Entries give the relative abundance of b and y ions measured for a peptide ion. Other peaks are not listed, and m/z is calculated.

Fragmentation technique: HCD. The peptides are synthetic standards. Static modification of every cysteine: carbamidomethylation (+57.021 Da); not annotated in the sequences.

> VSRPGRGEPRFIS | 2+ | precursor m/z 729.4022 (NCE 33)
mass=343.209, abundance=30, annotation=b3 | mass=420.228, abundance=8, annotation=b8²⁺ | mass=497.283, abundance=11, annotation=b5 | mass=546.805, abundance=16, annotation=b10²⁺ | mass=558.301, abundance=13, annotation=y10²⁺
mass=619.356, abundance=100, annotation=y5 | mass=620.339, abundance=24, annotation=b11²⁺ | mass=676.881, abundance=37, annotation=b12²⁺ | mass=710.406, abundance=11, annotation=b7 | mass=839.448, abundance=48, annotation=b8
mass=1115.596, abundance=17, annotation=y10

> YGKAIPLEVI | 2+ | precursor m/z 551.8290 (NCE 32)
mass=132.102, abundance=32, annotation=y1 | mass=231.170, abundance=33, annotation=y2 | mass=315.684, abundance=13, annotation=b6²⁺ | mass=349.187, abundance=8, annotation=b3 | mass=372.226, abundance=5, annotation=b7²⁺
mass=420.224, abundance=16, annotation=b4 | mass=436.747, abundance=10, annotation=b8²⁺ | mass=533.308, abundance=55, annotation=b5 | mass=570.350, abundance=14, annotation=y5 | mass=630.361, abundance=10, annotation=b6
mass=743.445, abundance=25, annotation=b7 | mass=872.488, abundance=100, annotation=b8 | mass=971.556, abundance=14, annotation=b9

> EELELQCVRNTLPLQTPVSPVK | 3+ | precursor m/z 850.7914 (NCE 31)
mass=147.113, abundance=10, annotation=y1 | mass=246.181, abundance=3, annotation=y2 | mass=259.092, abundance=47, annotation=b2 | mass=313.697, abundance=2, annotation=y6²⁺ | mass=343.234, abundance=30, annotation=y3
mass=372.177, abundance=15, annotation=b3 | mass=430.266, abundance=20, annotation=y4 | mass=501.219, abundance=13, annotation=b4 | mass=533.319, abundance=21, annotation=y10²⁺ | mass=579.285, abundance=2, annotation=b9²⁺
mass=614.303, abundance=9, annotation=b5 | mass=626.387, abundance=50, annotation=y6 | mass=686.830, abundance=11, annotation=b11²⁺ | mass=727.435, abundance=27, annotation=y7 | mass=742.362, abundance=8, annotation=b6
mass=743.372, abundance=5, annotation=b12²⁺ | mass=775.457, abundance=6, annotation=y14²⁺ | mass=848.440, abundance=2, annotation=b14²⁺ | mass=855.493, abundance=22, annotation=y8 | mass=905.006, abundance=10, annotation=y16²⁺
mass=968.578, abundance=10, annotation=y9 | mass=969.035, abundance=6, annotation=y17²⁺ | mass=1025.578, abundance=11, annotation=y18²⁺ | mass=1065.630, abundance=100, annotation=y10 | mass=1090.099, abundance=6, annotation=y19²⁺
mass=1146.641, abundance=6, annotation=y20²⁺ | mass=1372.653, abundance=4, annotation=b11 | mass=1485.737, abundance=14, annotation=b12

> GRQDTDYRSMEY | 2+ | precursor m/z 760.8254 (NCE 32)
mass=182.081, abundance=9, annotation=y1 | mass=214.130, abundance=9, annotation=b2 | mass=457.215, abundance=26, annotation=b4 | mass=496.731, abundance=9, annotation=b8²⁺ | mass=670.288, abundance=20, annotation=b11²⁺
mass=673.290, abundance=98, annotation=b6 | mass=685.297, abundance=21, annotation=y5 | mass=848.361, abundance=100, annotation=y6 | mass=963.388, abundance=8, annotation=y7 | mass=1064.435, abundance=21, annotation=y8
mass=1179.462, abundance=14, annotation=y9 | mass=1307.521, abundance=10, annotation=y10

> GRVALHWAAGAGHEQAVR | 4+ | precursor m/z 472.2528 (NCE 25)
mass=175.119, abundance=12, annotation=y1 | mass=317.693, abundance=39, annotation=b6²⁺ | mass=345.224, abundance=8, annotation=y3 | mass=370.196, abundance=9, annotation=y6²⁺ | mass=410.732, abundance=34, annotation=b7²⁺
mass=418.211, abundance=19, annotation=y12³⁺ | mass=428.895, abundance=17, annotation=b13³⁺ | mass=434.225, abundance=5, annotation=y8²⁺ | mass=446.251, abundance=39, annotation=b8²⁺ | mass=462.736, abundance=45, annotation=y9²⁺
mass=471.909, abundance=100, annotation=b14³⁺ | mass=473.283, abundance=17, annotation=y4 | mass=481.770, abundance=6, annotation=b9²⁺ | mass=497.319, abundance=5, annotation=b5 | mass=498.254, abundance=81, annotation=y10²⁺
mass=514.596, abundance=6, annotation=b15³⁺ | mass=525.271, abundance=7, annotation=y15³⁺ | mass=533.773, abundance=85, annotation=y11²⁺ | mass=538.275, abundance=6, annotation=b16³⁺ | mass=574.310, abundance=18, annotation=b12²⁺
mass=602.326, abundance=19, annotation=y5 | mass=626.813, abundance=28, annotation=y12²⁺ | mass=634.378, abundance=49, annotation=b6 | mass=642.839, abundance=7, annotation=b13²⁺ | mass=796.406, abundance=6, annotation=y7
mass=924.465, abundance=5, annotation=y9

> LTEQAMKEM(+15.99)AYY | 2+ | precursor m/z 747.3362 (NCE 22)
mass=182.081, abundance=24, annotation=y1 | mass=215.139, abundance=18, annotation=b2 | mass=344.182, abundance=8, annotation=b3 | mass=345.145, abundance=66, annotation=y2 | mass=416.182, abundance=10, annotation=y3
mass=472.240, abundance=18, annotation=b4 | mass=539.749, abundance=23, annotation=b9²⁺ | mass=543.277, abundance=30, annotation=b5 | mass=563.217, abundance=4, annotation=y4 | mass=575.268, abundance=81, annotation=b10²⁺
mass=640.270, abundance=18, annotation=y10²⁺ | mass=656.799, abundance=67, annotation=b11²⁺ | mass=674.318, abundance=39, annotation=b6 | mass=690.794, abundance=5, annotation=y11²⁺ | mass=692.260, abundance=4, annotation=y5
mass=802.413, abundance=5, annotation=b7 | mass=820.355, abundance=24, annotation=y6 | mass=931.455, abundance=11, annotation=b8 | mass=951.395, abundance=36, annotation=y7 | mass=1022.432, abundance=36, annotation=y8
mass=1078.491, abundance=25, annotation=b9 | mass=1149.528, abundance=100, annotation=b10 | mass=1279.533, abundance=16, annotation=y10 | mass=1312.591, abundance=19, annotation=b11 | mass=1380.581, abundance=5, annotation=y11

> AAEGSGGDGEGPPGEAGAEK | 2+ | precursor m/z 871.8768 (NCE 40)
mass=143.081, abundance=31, annotation=b2 | mass=147.113, abundance=25, annotation=y1 | mass=272.124, abundance=10, annotation=b3 | mass=276.155, abundance=17, annotation=y2 | mass=347.193, abundance=8, annotation=y3
mass=404.214, abundance=57, annotation=y4 | mass=475.251, abundance=57, annotation=y5 | mass=604.294, abundance=10, annotation=y6 | mass=661.315, abundance=17, annotation=y7 | mass=758.368, abundance=65, annotation=y8
mass=855.421, abundance=100, annotation=y9 | mass=912.442, abundance=79, annotation=y10 | mass=1098.506, abundance=25, annotation=y12 | mass=1327.576, abundance=13, annotation=y15

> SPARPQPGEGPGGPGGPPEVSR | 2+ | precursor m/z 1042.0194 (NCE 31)
mass=175.119, abundance=36, annotation=y1 | mass=262.151, abundance=12, annotation=y2 | mass=361.219, abundance=23, annotation=y3 | mass=412.230, abundance=53, annotation=b4 | mass=637.342, abundance=16, annotation=b6
mass=684.367, abundance=18, annotation=y6 | mass=723.852, abundance=22, annotation=y16²⁺ | mass=836.408, abundance=24, annotation=y18²⁺ | mass=895.463, abundance=11, annotation=y9 | mass=911.448, abundance=10, annotation=b20²⁺
mass=914.458, abundance=12, annotation=y19²⁺ | mass=920.458, abundance=100, annotation=b9 | mass=949.977, abundance=36, annotation=y20²⁺ | mass=977.480, abundance=24, annotation=b10 | mass=998.503, abundance=11, annotation=y21²⁺
mass=1163.580, abundance=89, annotation=y13 | mass=1188.576, abundance=25, annotation=b13 | mass=1342.650, abundance=14, annotation=b15 | mass=1399.671, abundance=30, annotation=b16 | mass=1446.697, abundance=36, annotation=y16
mass=1671.808, abundance=46, annotation=y18 | mass=1722.819, abundance=14, annotation=b19

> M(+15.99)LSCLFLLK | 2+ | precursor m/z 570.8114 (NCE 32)
mass=147.113, abundance=47, annotation=y1 | mass=260.197, abundance=44, annotation=y2 | mass=261.127, abundance=42, annotation=b2 | mass=348.159, abundance=12, annotation=b3 | mass=373.281, abundance=30, annotation=y3
mass=520.349, abundance=28, annotation=y4 | mass=633.433, abundance=14, annotation=y5 | mass=768.342, abundance=7, annotation=b6 | mass=793.464, abundance=24, annotation=y6 | mass=880.496, abundance=100, annotation=y7
mass=993.580, abundance=14, annotation=y8

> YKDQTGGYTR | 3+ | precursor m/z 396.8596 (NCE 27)
mass=175.119, abundance=15, annotation=y1 | mass=220.119, abundance=10, annotation=y3²⁺ | mass=248.629, abundance=6, annotation=y4²⁺ | mass=268.129, abundance=3, annotation=b4²⁺ | mass=276.167, abundance=43, annotation=y2
mass=292.166, abundance=6, annotation=b2 | mass=318.653, abundance=5, annotation=b5²⁺ | mass=327.664, abundance=3, annotation=y6²⁺ | mass=407.193, abundance=3, annotation=b3 | mass=439.230, abundance=28, annotation=y3
mass=496.251, abundance=65, annotation=y4 | mass=513.254, abundance=31, annotation=y9²⁺ | mass=535.251, abundance=6, annotation=b4 | mass=553.273, abundance=100, annotation=y5 | mass=636.299, abundance=3, annotation=b5
mass=654.321, abundance=10, annotation=y6 | mass=750.342, abundance=3, annotation=b7 | mass=782.379, abundance=3, annotation=y7 | mass=897.406, abundance=5, annotation=y8

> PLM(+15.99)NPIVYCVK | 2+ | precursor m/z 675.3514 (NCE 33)
mass=147.113, abundance=51, annotation=y1 | mass=211.144, abundance=100, annotation=b2 | mass=246.181, abundance=4, annotation=y2 | mass=358.180, abundance=17, annotation=b3 | mass=406.212, abundance=9, annotation=y3
mass=472.222, abundance=11, annotation=b4 | mass=569.275, abundance=16, annotation=y4 | mass=570.283, abundance=9, annotation=y9²⁺ | mass=668.344, abundance=13, annotation=y5 | mass=781.428, abundance=9, annotation=y6
mass=781.428, abundance=9, annotation=b7 | mass=878.480, abundance=23, annotation=y7 | mass=992.523, abundance=14, annotation=y8 | mass=1139.559, abundance=6, annotation=y9

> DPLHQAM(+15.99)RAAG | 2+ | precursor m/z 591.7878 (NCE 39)
mass=147.076, abundance=11, annotation=y2 | mass=213.087, abundance=88, annotation=b2 | mass=326.171, abundance=18, annotation=b3 | mass=374.215, abundance=18, annotation=y4 | mass=429.206, abundance=90, annotation=y8²⁺
mass=463.230, abundance=25, annotation=b4 | mass=483.235, abundance=7, annotation=b8²⁺ | mass=485.748, abundance=8, annotation=y9²⁺ | mass=518.753, abundance=7, annotation=b9²⁺ | mass=521.250, abundance=19, annotation=y5
mass=534.274, abundance=43, annotation=y10²⁺ | mass=554.272, abundance=8, annotation=b10²⁺ | mass=592.287, abundance=100, annotation=y6 | mass=720.346, abundance=80, annotation=y7 | mass=857.405, abundance=52, annotation=y8
mass=970.489, abundance=18, annotation=y9